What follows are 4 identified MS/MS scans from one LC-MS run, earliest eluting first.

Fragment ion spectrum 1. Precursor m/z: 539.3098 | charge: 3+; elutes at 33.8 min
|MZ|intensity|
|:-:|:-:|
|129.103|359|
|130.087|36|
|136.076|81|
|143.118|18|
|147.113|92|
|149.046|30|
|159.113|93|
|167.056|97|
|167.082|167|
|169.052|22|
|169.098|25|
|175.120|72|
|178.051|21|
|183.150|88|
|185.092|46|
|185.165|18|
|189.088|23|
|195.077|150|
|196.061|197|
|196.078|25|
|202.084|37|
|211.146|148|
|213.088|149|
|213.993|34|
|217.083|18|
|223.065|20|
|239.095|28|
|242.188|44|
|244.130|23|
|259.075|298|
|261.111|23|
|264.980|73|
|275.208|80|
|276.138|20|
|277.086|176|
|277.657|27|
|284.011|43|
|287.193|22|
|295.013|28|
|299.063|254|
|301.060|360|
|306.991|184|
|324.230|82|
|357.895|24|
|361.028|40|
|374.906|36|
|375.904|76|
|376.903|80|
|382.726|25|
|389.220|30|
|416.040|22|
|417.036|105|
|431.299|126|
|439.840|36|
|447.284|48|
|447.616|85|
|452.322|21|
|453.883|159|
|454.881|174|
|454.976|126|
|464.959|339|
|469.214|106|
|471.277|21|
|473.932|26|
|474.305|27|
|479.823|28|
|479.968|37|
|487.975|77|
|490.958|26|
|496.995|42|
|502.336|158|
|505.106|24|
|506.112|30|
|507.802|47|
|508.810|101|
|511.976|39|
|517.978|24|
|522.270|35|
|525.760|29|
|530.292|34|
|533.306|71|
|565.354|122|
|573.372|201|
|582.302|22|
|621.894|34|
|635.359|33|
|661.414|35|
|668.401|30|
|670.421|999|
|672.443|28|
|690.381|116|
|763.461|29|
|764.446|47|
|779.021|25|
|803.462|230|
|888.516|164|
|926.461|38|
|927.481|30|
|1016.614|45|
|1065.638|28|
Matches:
1) EM[Oxidation]PLLKSEVAAGVKK (firm, 99%)
Source protein: Exosome complex component 10 (EXOSC10, Q01780)
Observed mass: 1614.908 Da
Fragment annotation: 129.103 -> y1-H2O, 130.087 -> y1-NH3, 147.113 -> y1, 213.088 -> b2-CH4SO, 259.075 -> b2-H2O, 275.208 -> y2, 277.086 -> b2, 287.193 -> y6++, 324.230 -> internal PLL, 431.299 -> y4, 447.284 -> y13+++, 452.322 -> internal PLLK, 469.214 -> b4-H2O, 502.336 -> y5, 508.810 -> y10++, 517.978 -> parent-CH4SO+++, 522.270 -> b9++, 533.306 -> parent-H2O+++, 565.354 -> y11++, 573.372 -> y6, 582.302 -> b5-H2O, 621.894 -> y12++, 661.414 -> y13-H2O++, 668.401 -> internal PLLKSE, 670.421 -> y13++, 672.443 -> y7, 888.516 -> y9, 926.461 -> b8-H2O, 1016.614 -> y10

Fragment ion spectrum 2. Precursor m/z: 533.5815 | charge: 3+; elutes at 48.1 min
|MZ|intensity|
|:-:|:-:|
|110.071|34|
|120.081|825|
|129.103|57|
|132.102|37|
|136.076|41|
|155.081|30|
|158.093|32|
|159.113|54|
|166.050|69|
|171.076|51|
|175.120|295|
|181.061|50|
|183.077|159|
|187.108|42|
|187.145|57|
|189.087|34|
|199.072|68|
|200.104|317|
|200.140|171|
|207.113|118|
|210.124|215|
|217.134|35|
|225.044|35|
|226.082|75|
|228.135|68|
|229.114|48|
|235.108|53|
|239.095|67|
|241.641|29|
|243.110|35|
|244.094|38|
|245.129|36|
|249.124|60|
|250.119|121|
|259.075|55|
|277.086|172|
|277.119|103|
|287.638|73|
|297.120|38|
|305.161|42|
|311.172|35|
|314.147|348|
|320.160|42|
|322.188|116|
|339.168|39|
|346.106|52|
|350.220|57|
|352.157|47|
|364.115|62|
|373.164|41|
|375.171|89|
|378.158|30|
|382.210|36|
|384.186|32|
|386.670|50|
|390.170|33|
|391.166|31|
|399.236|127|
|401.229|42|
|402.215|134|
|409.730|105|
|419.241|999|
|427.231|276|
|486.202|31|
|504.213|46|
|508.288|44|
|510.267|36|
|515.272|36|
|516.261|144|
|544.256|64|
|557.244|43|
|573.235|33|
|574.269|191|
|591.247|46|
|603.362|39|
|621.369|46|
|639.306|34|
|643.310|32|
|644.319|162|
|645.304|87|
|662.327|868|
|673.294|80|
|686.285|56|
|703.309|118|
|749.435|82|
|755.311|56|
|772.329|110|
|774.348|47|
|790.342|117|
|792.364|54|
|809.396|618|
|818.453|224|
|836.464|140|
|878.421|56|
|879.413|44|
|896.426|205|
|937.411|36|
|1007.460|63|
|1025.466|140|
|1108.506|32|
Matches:
1) AQNIM[Oxidation]ESFENPFR (firm, 99%)
Source protein: Exosome complex component 10 (EXOSC10, Q01780)
Observed mass: 1597.723 Da
Fragment annotation: 120.081 -> imm F, 158.093 -> y1-NH3, 175.120 -> y1, 183.077 -> b2-NH3, 200.104 -> b2, 200.140 -> internal NI-CO, 207.113 -> internal SF-CO, 210.124 -> y3++, 217.134 -> internal PF-CO, 226.082 -> internal EN-H2O, 228.135 -> internal NI, 235.108 -> internal SF, 243.110 -> internal QN, 244.094 -> internal EN, 245.129 -> internal PF, 249.124 -> internal FE-CO, 259.075 -> internal M[Oxidation]E-H2O, 277.086 -> internal M[Oxidation]E, 277.119 -> internal FE, 297.120 -> b3-NH3, 305.161 -> y2-NH3, 314.147 -> b3, 322.188 -> y2, 346.106 -> internal M[Oxidation]ES-H2O, 364.115 -> internal M[Oxidation]ES, 375.171 -> internal NIM[Oxidation], 390.170 -> internal IM[Oxidation]E, 399.236 -> a4, 401.229 -> y3-H2O, 402.215 -> y3-NH3, 419.241 -> y3, 427.231 -> b4, 504.213 -> internal NIM[Oxidation]E, 510.267 -> b5-CH4SO, 515.272 -> y4-H2O, 516.261 -> y4-NH3, 557.244 -> b5-NH3, 574.269 -> b5, 644.319 -> y5-H2O, 645.304 -> y5-NH3, 662.327 -> y5, 686.285 -> b6-NH3, 703.309 -> b6, 772.329 -> b7-H2O, 790.342 -> b7, 792.364 -> y6-NH3, 809.396 -> y6, 878.421 -> y7-H2O, 896.426 -> y7, 937.411 -> b8, 1007.460 -> y8-H2O, 1025.466 -> y8, 1108.506 -> y9-CH4SO

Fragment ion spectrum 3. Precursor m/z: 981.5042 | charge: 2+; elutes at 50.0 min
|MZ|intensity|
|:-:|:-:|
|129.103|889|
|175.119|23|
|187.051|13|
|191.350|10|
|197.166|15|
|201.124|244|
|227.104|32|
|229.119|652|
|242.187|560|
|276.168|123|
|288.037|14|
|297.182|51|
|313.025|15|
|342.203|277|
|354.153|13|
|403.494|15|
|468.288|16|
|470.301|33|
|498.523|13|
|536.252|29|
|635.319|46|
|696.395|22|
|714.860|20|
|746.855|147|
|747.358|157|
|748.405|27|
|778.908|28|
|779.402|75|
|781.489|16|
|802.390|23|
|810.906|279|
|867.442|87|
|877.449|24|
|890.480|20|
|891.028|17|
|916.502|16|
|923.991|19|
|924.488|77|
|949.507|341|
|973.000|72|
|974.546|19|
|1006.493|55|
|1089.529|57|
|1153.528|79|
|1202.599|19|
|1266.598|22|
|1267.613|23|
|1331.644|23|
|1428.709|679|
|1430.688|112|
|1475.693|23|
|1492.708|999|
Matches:
1) DILKPEIM[Oxidation]EEIVMETR (firm, 99%)
Source protein: Exosome complex component RRP4 (EXOSC2, Q13868)
Observed mass: 1960.994 Da
Fragment annotation: 175.119 -> y1, 201.124 -> a2, 227.104 -> internal PE, 229.119 -> b2, 242.187 -> internal LK, 276.168 -> y2, 342.203 -> b3, 470.301 -> b4, 536.252 -> y4, 635.319 -> y5, 696.395 -> b6, 714.860 -> y12-CH4SO++, 746.855 -> y12++, 747.358 -> y12++ isotope, 748.405 -> y6, 778.908 -> y13-CH4SO++, 779.402 -> b13++, 802.390 -> y13-NH3++, 810.906 -> y13++, 867.442 -> y14++, 877.449 -> y7, 923.991 -> y15++, 949.507 -> parent-CH4SO++, 1006.493 -> y8, 1089.529 -> y9-CH4SO, 1153.528 -> y9, 1428.709 -> y12-CH4SO, 1475.693 -> y12-NH3, 1492.708 -> y12

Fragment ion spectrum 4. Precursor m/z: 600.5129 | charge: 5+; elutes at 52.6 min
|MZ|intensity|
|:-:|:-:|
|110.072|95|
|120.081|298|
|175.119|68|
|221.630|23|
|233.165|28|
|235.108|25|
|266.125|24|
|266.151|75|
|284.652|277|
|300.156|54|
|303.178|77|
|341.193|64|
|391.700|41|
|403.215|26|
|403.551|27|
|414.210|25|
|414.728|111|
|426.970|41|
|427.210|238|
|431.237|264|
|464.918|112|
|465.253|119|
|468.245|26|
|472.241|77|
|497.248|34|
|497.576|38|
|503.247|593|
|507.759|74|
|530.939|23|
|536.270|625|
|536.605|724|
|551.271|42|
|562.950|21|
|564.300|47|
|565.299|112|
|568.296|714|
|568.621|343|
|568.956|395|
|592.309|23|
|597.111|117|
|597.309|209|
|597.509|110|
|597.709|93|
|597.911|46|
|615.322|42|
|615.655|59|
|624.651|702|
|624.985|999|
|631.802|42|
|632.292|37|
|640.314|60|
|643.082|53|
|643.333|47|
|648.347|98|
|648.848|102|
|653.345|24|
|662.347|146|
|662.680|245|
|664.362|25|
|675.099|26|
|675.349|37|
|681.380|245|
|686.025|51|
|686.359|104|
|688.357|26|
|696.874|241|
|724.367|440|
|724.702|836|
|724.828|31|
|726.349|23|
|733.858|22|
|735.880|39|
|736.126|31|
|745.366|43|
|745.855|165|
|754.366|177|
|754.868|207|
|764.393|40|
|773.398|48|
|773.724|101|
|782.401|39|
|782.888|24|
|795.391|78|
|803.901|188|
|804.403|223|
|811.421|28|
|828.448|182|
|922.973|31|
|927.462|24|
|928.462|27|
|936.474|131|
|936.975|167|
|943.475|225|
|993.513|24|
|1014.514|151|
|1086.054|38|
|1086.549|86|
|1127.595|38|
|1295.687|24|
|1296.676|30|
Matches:
1) RERPQDRPEDLDVPPALADFIHQQR (firm, 99%)
Source protein: Exosome complex component 10 (EXOSC10, Q01780)
Observed mass: 2997.528 Da
Fragment annotation: 110.072 -> imm H, 120.081 -> imm F, 175.119 -> y1, 221.630 -> b3++, 266.125 -> internal HQ, 266.151 -> internal PPA, 284.652 -> y4++, 300.156 -> internal LAD, 303.178 -> y2, 341.193 -> y5++, 391.700 -> b6++, 414.210 -> y3-NH3, 414.728 -> y6++, 427.210 -> b10+++, 431.237 -> y3, 464.918 -> y12+++, 465.253 -> y12+++ isotope, 468.245 -> internal PALAD, 472.241 -> y7++, 497.248 -> internal RPQD, 503.247 -> b12+++, 507.759 -> y8++, 536.270 -> b13+++, 536.605 -> b13+++ isotope, 551.271 -> y4-NH3, 564.300 -> y9++, 565.299 -> internal PPALAD, 568.296 -> y4, 568.621 -> b14+++, 568.956 -> b14+++ isotope, 597.111 -> parent-NH3^5, 597.309 -> parent-NH3^5 isotope, 597.509 -> parent-NH3^5 2nd isotope, 597.709 -> parent-NH3^5 3rd isotope, 624.651 -> b16+++, 624.985 -> b16+++ isotope, 631.802 -> b10-NH3++, 640.314 -> b10++, 648.347 -> y11++, 648.848 -> y11++ isotope, 662.347 -> b17+++, 662.680 -> b17+++ isotope, 681.380 -> y5, 686.025 -> b18+++, 686.359 -> b18+++ isotope, 688.357 -> y12-NH3++, 696.874 -> y12++, 724.367 -> b19+++, 724.702 -> b19+++ isotope, 745.366 -> b12-H2O++, 745.855 -> b12-NH3++, 754.366 -> b12++, 754.868 -> b12++ isotope, 795.391 -> b13-NH3++, 803.901 -> b13++, 804.403 -> b13++ isotope, 811.421 -> y6-NH3, 828.448 -> y6, 927.462 -> b16-H2O++, 936.474 -> b16++, 936.975 -> b16++ isotope, 943.475 -> y7, 1014.514 -> y8, 1086.054 -> b19++, 1086.549 -> b19++ isotope, 1127.595 -> y9, 1295.687 -> y11

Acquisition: The sample under study is from Homo sapiens. Proteins were subjected to digestion with trypsin. Ion dissociation was performed by HCD.